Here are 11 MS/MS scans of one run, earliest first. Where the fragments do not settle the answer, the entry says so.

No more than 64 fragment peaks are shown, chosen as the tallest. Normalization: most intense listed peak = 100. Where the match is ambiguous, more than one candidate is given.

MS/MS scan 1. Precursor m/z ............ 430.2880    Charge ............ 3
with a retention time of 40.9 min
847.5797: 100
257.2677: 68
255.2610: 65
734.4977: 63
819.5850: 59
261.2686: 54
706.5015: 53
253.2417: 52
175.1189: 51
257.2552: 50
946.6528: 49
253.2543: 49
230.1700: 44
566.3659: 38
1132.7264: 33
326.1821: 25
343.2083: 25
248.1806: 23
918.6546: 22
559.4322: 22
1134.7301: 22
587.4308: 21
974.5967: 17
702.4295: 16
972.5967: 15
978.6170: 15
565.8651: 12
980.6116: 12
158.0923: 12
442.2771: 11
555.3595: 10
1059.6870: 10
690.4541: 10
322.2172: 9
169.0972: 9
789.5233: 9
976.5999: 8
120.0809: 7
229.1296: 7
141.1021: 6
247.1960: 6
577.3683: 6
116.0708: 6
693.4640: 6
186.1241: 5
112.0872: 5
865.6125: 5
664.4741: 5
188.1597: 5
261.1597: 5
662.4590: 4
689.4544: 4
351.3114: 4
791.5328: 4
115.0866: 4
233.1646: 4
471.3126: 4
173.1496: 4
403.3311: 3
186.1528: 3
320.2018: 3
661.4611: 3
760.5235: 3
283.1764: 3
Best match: (+229.16)-K(+229.16)FPAIVR 30%
Measured neutral mass: 1287.842 Da
Ions assigned: y1 (175.1189); y5 (555.3595); y6 (702.4295); b1 (587.4308); b2 (734.4977); y1-NH3 (158.0923); y6-NH3(2+) (343.2083); a1 (559.4322); a2 (706.5015); immonium R-NH3 (112.0872); immonium F (120.0809); tag ion (230.1700)

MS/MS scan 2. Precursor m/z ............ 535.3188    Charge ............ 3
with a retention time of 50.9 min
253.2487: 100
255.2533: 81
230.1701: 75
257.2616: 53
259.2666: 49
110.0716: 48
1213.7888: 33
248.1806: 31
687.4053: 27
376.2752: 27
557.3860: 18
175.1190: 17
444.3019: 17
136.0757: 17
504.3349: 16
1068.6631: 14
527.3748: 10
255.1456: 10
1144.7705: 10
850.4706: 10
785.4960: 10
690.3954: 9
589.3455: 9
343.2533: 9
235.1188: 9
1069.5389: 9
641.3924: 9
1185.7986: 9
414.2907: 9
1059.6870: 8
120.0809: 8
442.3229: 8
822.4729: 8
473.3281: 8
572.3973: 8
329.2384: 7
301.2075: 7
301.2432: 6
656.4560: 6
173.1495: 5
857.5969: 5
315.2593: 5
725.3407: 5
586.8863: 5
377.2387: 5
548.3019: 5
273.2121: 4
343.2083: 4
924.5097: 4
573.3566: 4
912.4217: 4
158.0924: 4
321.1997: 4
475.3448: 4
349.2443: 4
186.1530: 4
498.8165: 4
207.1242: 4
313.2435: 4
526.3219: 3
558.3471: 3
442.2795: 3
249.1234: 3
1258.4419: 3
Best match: (+229.16)-VLMNYLHQK(+229.16) 95%
Mods: a TMT 6/10/11-plex tag on the N-terminus and a TMT 6/10/11-plex tag on K9
Calculated mass: 1602.9322 Da
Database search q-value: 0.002
Measured neutral mass: 1602.935 Da
Ions assigned: y1 (376.2752); y2 (504.3349); y3 (641.3924); y3(2+) (321.1997); b1 (329.2384); b2 (442.3229); b3 (573.3566); b4 (687.4053); b5 (850.4706); a1 (301.2432); a5 (822.4729); immonium H (110.0716); immonium Y (136.0757); tag ion (230.1701)

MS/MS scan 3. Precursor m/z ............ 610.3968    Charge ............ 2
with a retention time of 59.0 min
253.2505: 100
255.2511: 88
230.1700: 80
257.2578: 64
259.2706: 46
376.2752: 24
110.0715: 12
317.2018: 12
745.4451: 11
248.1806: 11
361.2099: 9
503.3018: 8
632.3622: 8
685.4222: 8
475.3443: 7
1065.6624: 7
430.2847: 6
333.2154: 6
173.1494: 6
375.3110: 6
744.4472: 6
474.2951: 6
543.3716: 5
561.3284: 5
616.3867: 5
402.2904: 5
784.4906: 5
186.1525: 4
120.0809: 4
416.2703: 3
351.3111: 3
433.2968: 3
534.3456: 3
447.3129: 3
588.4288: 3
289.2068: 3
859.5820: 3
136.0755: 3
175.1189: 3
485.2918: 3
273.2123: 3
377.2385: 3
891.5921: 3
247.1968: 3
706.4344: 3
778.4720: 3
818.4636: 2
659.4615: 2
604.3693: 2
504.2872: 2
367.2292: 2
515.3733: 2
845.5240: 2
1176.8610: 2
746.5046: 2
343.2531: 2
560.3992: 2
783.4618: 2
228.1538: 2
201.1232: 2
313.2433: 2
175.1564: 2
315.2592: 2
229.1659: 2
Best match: (+229.16)-MLSAVLK(+229.16) 35%; alternatively (+229.16)-MLSALVK(+229.16) 10%
These differ by one swap of neighbours.
Measured neutral mass: 1218.779 Da
Ions assigned for the leading candidate: y1 (376.2752); y3 (588.4288); y4 (659.4615); y5 (746.5046); y6 (859.5820); b1 (361.2099); b2 (474.2951); b3 (561.3284); b4 (632.3622); a1 (333.2154); a4 (604.3693); tag ion (230.1700)

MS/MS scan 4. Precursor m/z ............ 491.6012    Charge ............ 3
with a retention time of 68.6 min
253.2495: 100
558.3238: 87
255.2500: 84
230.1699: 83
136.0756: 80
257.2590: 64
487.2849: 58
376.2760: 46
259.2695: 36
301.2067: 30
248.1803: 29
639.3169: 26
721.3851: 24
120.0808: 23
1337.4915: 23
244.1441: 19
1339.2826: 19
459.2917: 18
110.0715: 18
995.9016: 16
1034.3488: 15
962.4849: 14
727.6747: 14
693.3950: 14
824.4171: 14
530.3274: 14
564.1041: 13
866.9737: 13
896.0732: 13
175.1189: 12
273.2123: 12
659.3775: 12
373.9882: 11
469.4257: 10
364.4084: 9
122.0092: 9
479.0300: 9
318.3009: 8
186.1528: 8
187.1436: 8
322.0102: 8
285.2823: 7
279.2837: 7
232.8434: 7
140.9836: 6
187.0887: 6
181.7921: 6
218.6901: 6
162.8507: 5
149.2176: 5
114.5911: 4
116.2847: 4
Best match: [+229.1629]-AWAYLC[+45.9877]NK[+229.1629] 70%
Measured neutral mass: 1471.782 Da
Ions assigned: y1 (376.2760); y3 (639.3169); b1 (301.2067); b2 (487.2849); b3 (558.3238); b4 (721.3851); a1 (273.2123); a2 (459.2917); a3 (530.3274); a4 (693.3950); immonium Y (136.0756); tag ion (230.1699)

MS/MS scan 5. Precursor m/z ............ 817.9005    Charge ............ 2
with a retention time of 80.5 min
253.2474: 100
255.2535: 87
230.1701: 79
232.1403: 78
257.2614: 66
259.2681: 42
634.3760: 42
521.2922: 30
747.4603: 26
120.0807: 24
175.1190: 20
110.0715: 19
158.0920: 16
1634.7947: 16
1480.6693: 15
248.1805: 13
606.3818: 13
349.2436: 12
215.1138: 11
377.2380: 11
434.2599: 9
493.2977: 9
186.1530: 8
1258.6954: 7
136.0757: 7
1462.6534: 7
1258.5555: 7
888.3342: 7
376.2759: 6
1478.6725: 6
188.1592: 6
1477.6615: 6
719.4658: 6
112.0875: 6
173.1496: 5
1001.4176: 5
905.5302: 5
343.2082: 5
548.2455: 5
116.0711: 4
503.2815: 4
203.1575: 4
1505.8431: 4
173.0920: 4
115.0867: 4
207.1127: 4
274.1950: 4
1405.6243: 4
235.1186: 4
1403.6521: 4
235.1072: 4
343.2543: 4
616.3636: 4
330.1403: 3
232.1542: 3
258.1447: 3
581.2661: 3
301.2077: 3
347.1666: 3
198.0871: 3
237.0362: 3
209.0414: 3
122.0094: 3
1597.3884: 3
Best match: [+229.1629]-FGSLLASC[+45.9877]SFDGR 90%
Measured neutral mass: 1633.786 Da
Ions assigned: y1 (175.1190); y2 (232.1403); y3 (347.1666); y5 (581.2661); y8 (888.3342); y9 (1001.4176); y12 (1258.5555); b1 (377.2380); b2 (434.2599); b3 (521.2922); b4 (634.3760); b5 (747.4603); b7 (905.5302); b11 (1403.6521); y1-NH3 (158.0920); y2-NH3 (215.1138); y3-NH3 (330.1403); b3-H2O (503.2815); b4-H2O (616.3636); a1 (349.2436); a3 (493.2977); a4 (606.3818); a5 (719.4658); precursor (1634.7947); GSL internal (258.1447); immonium R-NH3 (112.0875); immonium F (120.0807); tag ion (230.1701)

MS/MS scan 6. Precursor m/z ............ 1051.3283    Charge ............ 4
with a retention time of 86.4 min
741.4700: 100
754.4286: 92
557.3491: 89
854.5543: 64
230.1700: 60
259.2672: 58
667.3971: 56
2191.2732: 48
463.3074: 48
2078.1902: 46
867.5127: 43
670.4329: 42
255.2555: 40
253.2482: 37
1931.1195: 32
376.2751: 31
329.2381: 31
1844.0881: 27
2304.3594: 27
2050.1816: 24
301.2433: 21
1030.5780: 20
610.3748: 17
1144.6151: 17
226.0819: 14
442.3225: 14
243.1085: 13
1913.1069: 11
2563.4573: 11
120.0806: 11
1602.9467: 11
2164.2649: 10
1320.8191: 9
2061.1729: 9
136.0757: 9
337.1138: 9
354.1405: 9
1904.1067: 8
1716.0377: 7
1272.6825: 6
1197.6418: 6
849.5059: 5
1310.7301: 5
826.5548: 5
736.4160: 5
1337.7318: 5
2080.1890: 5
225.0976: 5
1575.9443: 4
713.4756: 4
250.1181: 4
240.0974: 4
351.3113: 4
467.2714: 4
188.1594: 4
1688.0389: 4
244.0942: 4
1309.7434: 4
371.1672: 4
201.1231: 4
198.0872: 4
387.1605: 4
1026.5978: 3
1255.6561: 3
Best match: unknown
Measured neutral mass: 4201.284 Da

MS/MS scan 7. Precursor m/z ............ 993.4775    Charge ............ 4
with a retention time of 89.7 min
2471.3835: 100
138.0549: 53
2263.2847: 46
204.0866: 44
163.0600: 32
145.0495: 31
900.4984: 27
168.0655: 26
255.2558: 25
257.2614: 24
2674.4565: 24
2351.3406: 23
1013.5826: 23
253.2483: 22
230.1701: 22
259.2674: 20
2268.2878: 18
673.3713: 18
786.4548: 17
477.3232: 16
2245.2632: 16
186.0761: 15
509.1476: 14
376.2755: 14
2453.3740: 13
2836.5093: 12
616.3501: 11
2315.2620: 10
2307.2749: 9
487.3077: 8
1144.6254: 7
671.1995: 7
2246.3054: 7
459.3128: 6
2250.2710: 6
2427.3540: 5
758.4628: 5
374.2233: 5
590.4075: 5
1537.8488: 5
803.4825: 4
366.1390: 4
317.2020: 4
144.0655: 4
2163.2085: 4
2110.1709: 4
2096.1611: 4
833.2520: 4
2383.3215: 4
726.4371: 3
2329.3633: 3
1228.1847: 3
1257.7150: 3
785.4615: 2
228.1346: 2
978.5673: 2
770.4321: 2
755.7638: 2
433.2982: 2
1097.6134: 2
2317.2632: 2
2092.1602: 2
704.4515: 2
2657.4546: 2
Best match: not identified
Measured neutral mass: 3969.881 Da

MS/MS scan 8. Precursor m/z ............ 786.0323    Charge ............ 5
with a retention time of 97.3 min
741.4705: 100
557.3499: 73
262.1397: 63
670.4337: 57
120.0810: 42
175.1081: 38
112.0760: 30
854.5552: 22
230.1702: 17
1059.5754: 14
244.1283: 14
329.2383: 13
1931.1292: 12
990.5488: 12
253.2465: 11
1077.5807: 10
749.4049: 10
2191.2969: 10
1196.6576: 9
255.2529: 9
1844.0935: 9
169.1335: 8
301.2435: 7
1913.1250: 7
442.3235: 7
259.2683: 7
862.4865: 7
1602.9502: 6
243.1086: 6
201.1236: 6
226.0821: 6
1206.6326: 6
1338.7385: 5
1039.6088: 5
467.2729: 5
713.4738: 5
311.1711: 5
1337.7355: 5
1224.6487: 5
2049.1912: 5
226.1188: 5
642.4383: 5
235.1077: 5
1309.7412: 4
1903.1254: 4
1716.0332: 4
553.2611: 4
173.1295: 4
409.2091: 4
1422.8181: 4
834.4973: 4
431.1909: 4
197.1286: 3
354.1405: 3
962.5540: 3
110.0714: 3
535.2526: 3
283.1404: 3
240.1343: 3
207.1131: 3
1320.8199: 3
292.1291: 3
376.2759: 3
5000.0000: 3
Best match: unidentified
Measured neutral mass: 3925.125 Da

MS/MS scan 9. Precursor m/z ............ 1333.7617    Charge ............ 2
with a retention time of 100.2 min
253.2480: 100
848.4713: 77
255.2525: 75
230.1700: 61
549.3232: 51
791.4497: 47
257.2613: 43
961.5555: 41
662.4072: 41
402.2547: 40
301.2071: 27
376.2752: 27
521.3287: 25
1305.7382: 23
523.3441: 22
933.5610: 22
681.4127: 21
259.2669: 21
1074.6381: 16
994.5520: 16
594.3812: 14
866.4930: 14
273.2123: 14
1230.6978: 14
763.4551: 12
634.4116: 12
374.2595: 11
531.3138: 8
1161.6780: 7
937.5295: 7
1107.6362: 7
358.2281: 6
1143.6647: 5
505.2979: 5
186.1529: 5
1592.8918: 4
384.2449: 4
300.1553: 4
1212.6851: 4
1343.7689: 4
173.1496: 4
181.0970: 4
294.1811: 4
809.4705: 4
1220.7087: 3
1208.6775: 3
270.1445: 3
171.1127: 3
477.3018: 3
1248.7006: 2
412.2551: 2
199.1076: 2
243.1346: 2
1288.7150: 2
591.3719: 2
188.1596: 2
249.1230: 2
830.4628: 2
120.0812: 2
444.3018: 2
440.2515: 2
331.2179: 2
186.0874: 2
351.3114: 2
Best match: (+229.16)-ATFLEGIISSLPTLGAGQSAFK(+229.16) 99%
Mods: a TMT 6/10/11-plex tag on the N-terminus and a TMT 6/10/11-plex tag on K22
Calculated mass: 2665.5096 Da
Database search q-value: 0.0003
Measured neutral mass: 2665.509 Da
Ions assigned: y1 (376.2752); y2 (523.3441); y3 (594.3812); y4 (681.4127); y5 (809.4705); y6 (866.4930); y7 (937.5295); y8 (994.5520); y9 (1107.6362); y10 (1208.6775); y11 (1305.7382); y14 (1592.8918); b1 (301.2071); b2 (402.2547); b3 (549.3232); b4 (662.4072); b5 (791.4497); b6 (848.4713); b7 (961.5555); b8 (1074.6381); b9 (1161.6780); b10 (1248.7006); y11-NH3 (1288.7150); b2-H2O (384.2449); b3-H2O (531.3138); b6-H2O (830.4628); b9-H2O (1143.6647); b10-H2O (1230.6978); b11-H2O (1343.7689); a1 (273.2123); a2 (374.2595); a3 (521.3287); a4 (634.4116); a5 (763.4551); a7 (933.5610); a10 (1220.7087); GI internal (171.1127); PT-H2O internal (181.0970); GQ internal (186.0874); PT internal (199.1076); LE internal (243.1346); TF internal (249.1230); LEG internal (300.1553); PTLGA internal (440.2515); immonium F (120.0812); tag ion (230.1700)

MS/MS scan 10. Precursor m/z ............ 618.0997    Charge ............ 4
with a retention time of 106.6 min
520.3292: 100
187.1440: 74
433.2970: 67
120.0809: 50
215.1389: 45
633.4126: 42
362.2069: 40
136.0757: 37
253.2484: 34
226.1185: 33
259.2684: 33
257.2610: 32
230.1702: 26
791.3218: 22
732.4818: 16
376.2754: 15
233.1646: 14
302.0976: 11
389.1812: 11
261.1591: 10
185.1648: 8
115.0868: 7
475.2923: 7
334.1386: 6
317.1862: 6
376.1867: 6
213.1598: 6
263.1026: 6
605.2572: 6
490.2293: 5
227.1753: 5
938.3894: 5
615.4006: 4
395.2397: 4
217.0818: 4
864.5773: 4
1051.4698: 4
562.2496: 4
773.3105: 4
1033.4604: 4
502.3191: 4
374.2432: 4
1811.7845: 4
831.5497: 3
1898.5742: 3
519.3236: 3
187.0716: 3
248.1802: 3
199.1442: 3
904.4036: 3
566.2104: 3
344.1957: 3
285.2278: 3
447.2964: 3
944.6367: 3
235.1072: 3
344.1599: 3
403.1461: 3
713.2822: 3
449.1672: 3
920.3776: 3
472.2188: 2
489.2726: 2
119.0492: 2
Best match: unassigned
Measured neutral mass: 2468.370 Da

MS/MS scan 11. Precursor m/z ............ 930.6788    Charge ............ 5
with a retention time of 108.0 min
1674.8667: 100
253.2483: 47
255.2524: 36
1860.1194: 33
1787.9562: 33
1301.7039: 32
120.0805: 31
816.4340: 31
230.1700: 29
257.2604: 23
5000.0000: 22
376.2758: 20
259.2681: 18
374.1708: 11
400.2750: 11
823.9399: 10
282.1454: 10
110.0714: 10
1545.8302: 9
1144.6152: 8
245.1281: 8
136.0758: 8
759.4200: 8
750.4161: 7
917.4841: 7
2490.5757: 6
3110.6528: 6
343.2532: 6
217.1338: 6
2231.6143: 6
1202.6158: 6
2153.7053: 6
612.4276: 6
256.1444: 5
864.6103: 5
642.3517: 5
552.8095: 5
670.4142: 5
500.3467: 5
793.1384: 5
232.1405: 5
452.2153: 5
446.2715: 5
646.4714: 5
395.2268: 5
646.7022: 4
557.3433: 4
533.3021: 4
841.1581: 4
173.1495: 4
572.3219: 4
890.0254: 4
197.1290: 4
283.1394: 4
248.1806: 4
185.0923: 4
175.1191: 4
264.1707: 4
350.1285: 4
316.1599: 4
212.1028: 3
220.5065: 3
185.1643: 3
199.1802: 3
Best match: (+229.16)-NLDRDFLPTPFELFPPSLGNALMQATENM(+15.99)NLTPWSLTGR 45%; alternatively (+229.16)-NLDRDFLPTPFELFPPSLGNALM(+15.99)QATENMNLTPWSLTGR 40%
Localization is not certain.
Measured neutral mass: 4648.358 Da
Ions assigned for the leading candidate: y1 (175.1191); y2 (232.1405); y4 (446.2715); y5 (533.3021); y7 (816.4340); y8 (917.4841); y10 (1144.6152); b3 (572.3219); b9 (1301.7039); b11 (1545.8302); b12 (1674.8667); b13 (1787.9562); y3-NH3 (316.1599); b9-H2O(2+) (642.3517); PPS internal (282.1454); PFE internal (374.1708); PPSL internal (395.2268); immonium F (120.0805); tag ion (230.1700)

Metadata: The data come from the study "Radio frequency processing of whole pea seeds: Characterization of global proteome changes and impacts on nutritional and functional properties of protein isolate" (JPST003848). Origin (species): Lathyrus oleraceus subsp. oleraceus. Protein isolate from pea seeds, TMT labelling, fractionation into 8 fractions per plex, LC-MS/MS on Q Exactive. Sample details: material: seed protein isolate. Protein cleavage by trypsin. Spectra from Q Exactive.